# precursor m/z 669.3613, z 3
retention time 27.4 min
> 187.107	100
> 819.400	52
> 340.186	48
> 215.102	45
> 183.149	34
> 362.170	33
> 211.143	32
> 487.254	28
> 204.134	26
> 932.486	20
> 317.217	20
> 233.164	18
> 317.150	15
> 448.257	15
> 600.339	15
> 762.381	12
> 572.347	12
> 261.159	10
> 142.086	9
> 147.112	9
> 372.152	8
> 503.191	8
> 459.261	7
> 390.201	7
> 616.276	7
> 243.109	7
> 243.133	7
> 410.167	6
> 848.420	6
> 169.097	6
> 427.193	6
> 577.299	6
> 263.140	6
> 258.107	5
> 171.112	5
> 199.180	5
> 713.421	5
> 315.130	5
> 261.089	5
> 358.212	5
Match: DVFIPLEFLIGGQEMLGK, 0.99
Theoretical neutral mass: 2005.0594 Da
Precursor error: +1.3 ppm
Explained intensity: 86%
Cleavages seen: 10 of 17
Measured neutral mass: 2005.062 Da
Order taken from the database: D1-V2, I4-L9, G12-Q13
Marked peaks: 147.11: y1, 171.11: int. IG, 183.15: int. IP-CO, 187.11: a2, 204.13: y2, 211.14: int. IP, 215.10: b2, 233.16: int. FI-CO, 243.11: int. GGQ, 243.13: int. LE, 258.11: int. QE, 261.09: int. EM, 261.16: int. FI, 315.13: int. GQE, 317.22: y3, 340.19: int. PLE, 358.21: int. FIP, 362.17: b3, 372.15: int. GGQE, 390.20: int. LEF, 448.26: y4, 487.25: int. PLEF, 577.30: y5, 600.34: int. PLEFL, 713.42: int. PLEFLI, 762.38: y7, 819.40: y8, 932.49: y9

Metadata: The sample was digested using trypsin. Mass spectrometer: Q Exactive. Fragmentation method: HCD.